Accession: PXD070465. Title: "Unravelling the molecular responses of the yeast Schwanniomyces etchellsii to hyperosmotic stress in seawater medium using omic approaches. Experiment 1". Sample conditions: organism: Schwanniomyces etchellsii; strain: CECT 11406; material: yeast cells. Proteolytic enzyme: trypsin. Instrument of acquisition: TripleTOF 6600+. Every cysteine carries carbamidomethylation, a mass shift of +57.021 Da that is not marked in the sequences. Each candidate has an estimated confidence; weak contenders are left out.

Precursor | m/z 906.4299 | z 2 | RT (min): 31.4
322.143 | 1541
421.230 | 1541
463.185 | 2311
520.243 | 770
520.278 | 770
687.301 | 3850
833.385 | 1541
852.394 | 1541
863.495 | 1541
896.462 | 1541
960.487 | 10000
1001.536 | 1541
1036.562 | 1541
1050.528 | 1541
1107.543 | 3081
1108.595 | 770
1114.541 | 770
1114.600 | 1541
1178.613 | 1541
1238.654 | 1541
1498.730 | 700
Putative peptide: ELEDFAFPDVEVVM[+15.9949]R (prob. 60%)
Precursor neutral mass: 1810.845 Da
Fragment ions: 421.23 y3 | 463.19 internal-EDFA | 687.30 b6-H2O | 833.39 y14-NH3++ | 852.39 b7 | 960.49 y8 | 1107.54 y9